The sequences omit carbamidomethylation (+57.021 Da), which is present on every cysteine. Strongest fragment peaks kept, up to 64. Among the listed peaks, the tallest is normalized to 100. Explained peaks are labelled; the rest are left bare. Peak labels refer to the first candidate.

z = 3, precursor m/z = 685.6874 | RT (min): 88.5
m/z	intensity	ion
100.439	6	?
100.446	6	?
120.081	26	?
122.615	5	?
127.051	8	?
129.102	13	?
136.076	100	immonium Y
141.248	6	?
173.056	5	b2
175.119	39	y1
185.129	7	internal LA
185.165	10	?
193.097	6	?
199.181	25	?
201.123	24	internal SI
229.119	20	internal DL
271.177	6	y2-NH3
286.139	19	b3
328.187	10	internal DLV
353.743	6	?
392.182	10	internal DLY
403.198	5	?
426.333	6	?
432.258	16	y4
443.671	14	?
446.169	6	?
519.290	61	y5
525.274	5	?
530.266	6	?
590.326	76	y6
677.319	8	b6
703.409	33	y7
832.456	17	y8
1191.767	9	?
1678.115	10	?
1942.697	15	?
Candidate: GDLYDLVLNGYELASGSIR
Probability correct: 50%
Other possibilities: GDLYDLVLNGYEIASGSIR [50%]
Measured neutral mass: 2054.040 Da

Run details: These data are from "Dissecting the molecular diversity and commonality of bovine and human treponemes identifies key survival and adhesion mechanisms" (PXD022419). Sample details: material: cell pellet. Peptides were generated by digestion with trypsin. MS instrument: Q Exactive.